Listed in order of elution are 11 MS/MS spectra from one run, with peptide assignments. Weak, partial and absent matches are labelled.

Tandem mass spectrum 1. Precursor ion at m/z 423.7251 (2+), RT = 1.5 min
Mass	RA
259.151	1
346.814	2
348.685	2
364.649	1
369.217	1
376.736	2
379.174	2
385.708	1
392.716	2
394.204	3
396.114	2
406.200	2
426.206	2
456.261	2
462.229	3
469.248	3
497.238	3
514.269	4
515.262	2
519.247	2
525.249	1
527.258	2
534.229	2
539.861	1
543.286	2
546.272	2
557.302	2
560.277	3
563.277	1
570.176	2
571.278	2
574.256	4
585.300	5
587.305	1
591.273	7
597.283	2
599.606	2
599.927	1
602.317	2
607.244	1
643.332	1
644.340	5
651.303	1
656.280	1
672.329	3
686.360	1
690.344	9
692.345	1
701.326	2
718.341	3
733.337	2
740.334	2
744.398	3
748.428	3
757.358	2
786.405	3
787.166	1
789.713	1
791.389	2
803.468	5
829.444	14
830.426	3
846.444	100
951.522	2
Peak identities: 462.229: y4, 591.273: y5 +E, 690.344: y6 +V, 514.269: b4, 585.300: b5 +A, 672.329: b6 +S, 574.256: y5-NH3, 497.238: b4-NH3, 557.302: a5, 644.340: a6, 846.444: parent
Peptide call: RVEEASR (fairly high)
Modifications: none
Chemical formula: C33H59N13O13
Calculated monoisotopic mass: 845.4355 Da
Protein: Nuclear pore glycoprotein p62 (Nup62, Q63850)
Precursor neutral mass: 845.436 Da
Residues whose order the peaks leave open: none

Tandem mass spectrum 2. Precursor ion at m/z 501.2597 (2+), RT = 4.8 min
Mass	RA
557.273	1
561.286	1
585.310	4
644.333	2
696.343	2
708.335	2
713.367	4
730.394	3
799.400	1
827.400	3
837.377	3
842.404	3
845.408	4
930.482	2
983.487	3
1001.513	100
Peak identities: 730.394: y6, 930.482: y8 +AE, 827.400: b8, 585.310: y5-NH3, 713.367: y6-NH3, 842.404: y7-NH3, 799.400: a8, 1001.513: parent
Peptide call: AAEQEAARR (fairly high)
Modifications: none
Chemical formula: C39H68N16O15
Calculated monoisotopic mass: 1000.5050 Da
Protein: N-acetylaspartate synthetase (Nat8l, Q3UGX3)
Precursor neutral mass: 1000.505 Da
Residues whose order the peaks leave open: A2-E3, Q4-R8

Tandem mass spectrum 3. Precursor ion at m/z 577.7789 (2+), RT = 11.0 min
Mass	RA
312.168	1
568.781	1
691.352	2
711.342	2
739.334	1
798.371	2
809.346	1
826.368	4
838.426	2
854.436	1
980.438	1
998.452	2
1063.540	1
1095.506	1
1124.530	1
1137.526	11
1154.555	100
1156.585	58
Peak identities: 691.352: y7, 838.426: y8 +F, 998.452: y9 +C(cam), 739.334: b6, 826.368: b7 +S, 980.438: b9 +PG, 312.168: y3-NH3, 809.346: b7-NH3, 711.342: a6, 798.371: a7, 1154.555: parent
Peptide call: RC(cam)FFGASPGR (fairly high)
Modifications: carbamidomethylation on C2
Chemical formula: C50H75N17O13S
Calculated monoisotopic mass: 1153.5451 Da
Protein: Protein kinase C gamma type (Prkcg, P63318)
Precursor neutral mass: 1153.543 Da
Residues whose order the peaks leave open: F4-A6, P8-G9

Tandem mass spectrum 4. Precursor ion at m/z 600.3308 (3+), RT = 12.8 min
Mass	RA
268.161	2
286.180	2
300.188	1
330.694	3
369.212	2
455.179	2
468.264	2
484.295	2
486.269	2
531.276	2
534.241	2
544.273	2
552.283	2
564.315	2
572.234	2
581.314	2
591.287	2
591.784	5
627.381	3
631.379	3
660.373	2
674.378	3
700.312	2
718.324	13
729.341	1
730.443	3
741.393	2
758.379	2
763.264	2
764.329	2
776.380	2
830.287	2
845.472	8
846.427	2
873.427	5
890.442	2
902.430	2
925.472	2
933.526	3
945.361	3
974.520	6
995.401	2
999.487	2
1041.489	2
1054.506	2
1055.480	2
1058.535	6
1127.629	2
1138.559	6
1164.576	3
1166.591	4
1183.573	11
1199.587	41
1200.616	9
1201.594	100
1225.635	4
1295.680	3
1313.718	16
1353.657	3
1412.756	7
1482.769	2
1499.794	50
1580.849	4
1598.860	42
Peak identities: 534.241: y4, 718.324: y6 +PS, 846.427: y7 +K, 974.520: y8 +K, 552.283: y9^2 +E, 1200.616: y10 +P, 1313.718: y11 +L, 1412.756: y12 +V, 1499.794: y13 +S, 1598.860: y14 +V, 300.188: b3 +SLV, 700.312: y6-H2O, 1183.573: y10-NH3, 1295.680: y11-H2O, 1482.769: y13-NH3, 741.393: y13-H2O^2, 1580.849: y14-H2O, 369.212: b4-H2O
Peptide call: SLVSVLPEKKPSEEEK (high)
Modifications: none
Chemical formula: C79H135N19O28
Calculated monoisotopic mass: 1797.9724 Da
Protein: Protein piccolo (Pclo, Q9QYX7)
Precursor neutral mass: 1797.971 Da
Residues whose order the peaks leave open: S1-L2, P11-S12, E13-K16

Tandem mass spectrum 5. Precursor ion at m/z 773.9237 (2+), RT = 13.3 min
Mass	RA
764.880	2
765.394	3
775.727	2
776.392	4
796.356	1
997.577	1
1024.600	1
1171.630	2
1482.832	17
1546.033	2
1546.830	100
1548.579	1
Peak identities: 1024.600: b11, 1171.630: b12 +M(ox), 765.394: parent-NH3^2, 1546.830: parent
Peptide call: RGLNVAATAAVM(ox)AASK (low)
Precursor neutral mass: 1545.833 Da

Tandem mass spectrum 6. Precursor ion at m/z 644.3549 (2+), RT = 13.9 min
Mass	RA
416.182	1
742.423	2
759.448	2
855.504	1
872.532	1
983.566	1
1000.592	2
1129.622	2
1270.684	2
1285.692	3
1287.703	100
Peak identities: 759.448: y6, 872.532: y7 +I, 1000.592: y8 +Q, 416.182: b4, 742.423: y6-NH3, 855.504: y7-NH3, 983.566: y8-NH3, 1287.703: parent
Peptide call: SAEQIVESIRR (fairly high)
Modifications: none
Chemical formula: C53H94N18O19
Calculated monoisotopic mass: 1286.6943 Da
Protein: Protein SCO2 homolog, mitochondrial (Sco2, Q8VCL2)
Precursor neutral mass: 1286.695 Da
Residues whose order the peaks leave open: S1-E3, V6-R11

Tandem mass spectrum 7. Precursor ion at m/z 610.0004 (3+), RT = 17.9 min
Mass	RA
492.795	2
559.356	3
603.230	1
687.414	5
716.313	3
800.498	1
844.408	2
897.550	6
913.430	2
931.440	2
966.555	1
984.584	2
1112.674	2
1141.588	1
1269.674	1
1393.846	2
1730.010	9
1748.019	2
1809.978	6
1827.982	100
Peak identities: 897.550: y8, 984.584: y9 +S, 492.795: y9^2, 1112.674: y10 +K, 716.313: b7, 844.408: b8 +K, 931.440: b9 +S, 966.555: y9-H2O, 913.430: b9-H2O, 1827.982: parent
Peptide call: ASQKEDGKSSLVVVQPR (low)
Precursor neutral mass: 1826.979 Da

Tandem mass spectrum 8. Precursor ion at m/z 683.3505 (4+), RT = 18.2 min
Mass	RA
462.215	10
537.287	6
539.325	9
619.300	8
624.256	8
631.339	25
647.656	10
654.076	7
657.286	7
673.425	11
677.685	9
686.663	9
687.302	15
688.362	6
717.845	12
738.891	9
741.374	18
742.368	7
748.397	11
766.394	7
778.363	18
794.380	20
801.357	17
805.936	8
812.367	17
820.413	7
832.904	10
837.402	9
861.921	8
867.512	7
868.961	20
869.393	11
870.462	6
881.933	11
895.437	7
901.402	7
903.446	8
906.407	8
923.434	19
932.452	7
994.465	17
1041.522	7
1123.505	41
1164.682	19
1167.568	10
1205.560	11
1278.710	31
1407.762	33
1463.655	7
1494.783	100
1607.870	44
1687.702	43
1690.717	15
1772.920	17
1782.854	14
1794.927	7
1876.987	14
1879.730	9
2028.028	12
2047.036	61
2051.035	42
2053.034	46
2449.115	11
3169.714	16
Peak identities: 673.425: y6, 867.512: y8 +GH, 539.325: y10^2 +PI, 1164.682: y11 +S, 1278.710: y12 +N, 1407.762: y13 +E, 1494.783: y14 +S, 1607.870: y15 +L, 868.961: y16^2 +E, 794.380: b6, 923.434: b7 +E, 462.215: b7^2, 994.465: b8 +A, 1123.505: b9 +E, 932.452: b16^2, 686.663: b18^3 +GH, 631.339: y12-NH3^2, 738.891: y14-H2O^2, 1041.522: y19-H2O^2, 906.407: b7-NH3, 766.394: a6, 895.437: a7
Peptide call: FERPTYEAELSENSPIGHSVIQVK (fairly high)
Modifications: none
Chemical formula: C121H188N32O40
Calculated monoisotopic mass: 2729.3661 Da
Protein: Protocadherin 1 (Pcdh1, F7BJK1)
Precursor neutral mass: 2729.373 Da
Residues whose order the peaks leave open: F1-Y6, P15-I16, G17-H18, S19-K24

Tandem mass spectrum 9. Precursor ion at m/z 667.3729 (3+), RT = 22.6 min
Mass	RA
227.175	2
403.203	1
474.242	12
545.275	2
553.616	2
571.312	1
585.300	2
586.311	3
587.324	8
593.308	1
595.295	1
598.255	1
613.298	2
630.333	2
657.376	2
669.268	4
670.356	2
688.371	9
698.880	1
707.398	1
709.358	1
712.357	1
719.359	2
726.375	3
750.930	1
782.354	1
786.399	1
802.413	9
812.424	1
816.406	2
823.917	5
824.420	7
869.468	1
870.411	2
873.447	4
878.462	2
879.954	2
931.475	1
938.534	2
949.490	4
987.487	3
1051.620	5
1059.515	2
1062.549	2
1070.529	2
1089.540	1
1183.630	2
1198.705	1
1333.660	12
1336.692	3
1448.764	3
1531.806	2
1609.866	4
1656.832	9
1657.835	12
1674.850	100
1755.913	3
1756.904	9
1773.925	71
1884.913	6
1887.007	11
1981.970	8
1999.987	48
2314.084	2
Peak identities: 403.203: y3 +NNR, 474.242: y4 +A, 587.324: y5 +L, 688.371: y6 +T, 802.413: y7 +N, 949.490: y8 +F, 1062.549: y9 +L, 1448.764: y12 +RET, 1674.850: y14 +PE, 1773.925: y15 +V, 1887.007: y16 +I, 227.175: b2 +LI, 938.534: b8, 1051.620: b9 +L, 1198.705: b10 +F, 707.398: b12^2 +NT, 670.356: y6-H2O, 931.475: y8-H2O, 1656.832: y14-H2O, 1657.835: y14-NH3, 1755.913: y15-H2O, 1756.904: y15-NH3, 878.462: y15-H2O^2, 698.880: b12-NH3^2, 613.298: PERET internal, 726.375: PERETL internal
Peptide call: LIVPERETLFNTLANNR (high)
Modifications: none
Chemical formula: C88H146N26O27
Calculated monoisotopic mass: 1999.0851 Da
Protein: Nuclear pore complex protein Nup214 (Nup214, Q80U93)
Precursor neutral mass: 1999.097 Da
Residues whose order the peaks leave open: P4-E5, R6-T8, N15-R17

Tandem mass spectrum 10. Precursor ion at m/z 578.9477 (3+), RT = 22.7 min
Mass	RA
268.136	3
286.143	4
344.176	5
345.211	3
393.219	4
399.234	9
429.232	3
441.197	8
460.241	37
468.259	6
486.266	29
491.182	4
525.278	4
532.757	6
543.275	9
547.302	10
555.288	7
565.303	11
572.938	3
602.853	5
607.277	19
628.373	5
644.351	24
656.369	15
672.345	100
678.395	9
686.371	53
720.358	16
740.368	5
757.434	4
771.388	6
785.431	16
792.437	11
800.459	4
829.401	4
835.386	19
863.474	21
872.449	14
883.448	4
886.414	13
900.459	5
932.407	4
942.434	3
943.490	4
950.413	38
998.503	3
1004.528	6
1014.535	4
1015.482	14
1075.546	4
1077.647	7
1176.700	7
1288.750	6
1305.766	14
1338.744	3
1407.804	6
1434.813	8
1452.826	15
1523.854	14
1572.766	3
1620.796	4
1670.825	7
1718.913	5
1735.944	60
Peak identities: 460.241: y4, 607.277: y5 +M(ox), 720.358: y6 +L, 835.386: y7 +D, 950.413: y8 +D, 399.234: b3 +REL, 486.266: b4 +S, 672.345: b5 +W, 785.431: b6 +L, 393.219: b6^2, 900.459: b7 +D, 1015.482: b8 +D, 543.275: y5-CH4SO, 771.388: y7-CH4SO, 886.414: y8-CH4SO, 932.407: y8-H2O, 468.259: b4-H2O, 644.351: a5, 757.434: a6, 491.182: DDLM(ox) internal
Peptide call: RELSWLDDLM(ox)PESK (high)
Modifications: oxidation on M10
Chemical formula: C75H119N19O26S
Calculated monoisotopic mass: 1733.8294 Da
Precursor neutral mass: 1733.821 Da
Residues whose order the peaks leave open: R1-L3, P11-K14

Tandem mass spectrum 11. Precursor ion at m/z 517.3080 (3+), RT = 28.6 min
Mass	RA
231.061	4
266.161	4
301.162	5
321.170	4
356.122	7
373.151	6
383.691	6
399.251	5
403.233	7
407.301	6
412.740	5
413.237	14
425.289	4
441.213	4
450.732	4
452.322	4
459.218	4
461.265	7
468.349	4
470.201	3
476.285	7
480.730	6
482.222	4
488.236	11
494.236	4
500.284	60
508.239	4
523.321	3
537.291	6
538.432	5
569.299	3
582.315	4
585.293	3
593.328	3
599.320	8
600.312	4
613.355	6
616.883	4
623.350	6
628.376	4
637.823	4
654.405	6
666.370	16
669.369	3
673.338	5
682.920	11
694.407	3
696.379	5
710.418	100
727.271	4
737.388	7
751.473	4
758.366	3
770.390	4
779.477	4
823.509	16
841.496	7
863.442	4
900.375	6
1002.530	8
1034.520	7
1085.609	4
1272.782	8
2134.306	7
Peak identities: 403.233: y3 +IDR, 500.284: y4 +P, 613.355: y5 +I, 710.418: y6 +P, 823.509: y7 +L, 373.151: b3 +WGE, 599.320: b5 +II, 413.237: GEII internal, 452.322: IKLP internal
Peptide call: WGEIIKLPIPIDR (high)
Modifications: none
Chemical formula: C74H120N18O18
Calculated monoisotopic mass: 1548.9028 Da
Protein: Dedicator of cytokinesis protein 3 (Dock3, Q8CIQ7)
Precursor neutral mass: 1548.902 Da
Residues whose order the peaks leave open: W1-E3, I11-R13

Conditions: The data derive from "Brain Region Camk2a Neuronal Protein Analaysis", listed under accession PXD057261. Organism(s): Mus musculus. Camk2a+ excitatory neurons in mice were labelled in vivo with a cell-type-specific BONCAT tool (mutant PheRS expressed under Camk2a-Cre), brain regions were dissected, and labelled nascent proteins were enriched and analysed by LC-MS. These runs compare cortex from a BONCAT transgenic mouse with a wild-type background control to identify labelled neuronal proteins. Sample details: extract: BONCAT-labelled protein enrichment (DBCO beads). The digest was prepared with trypsin. Instrument of acquisition: timsTOF Pro.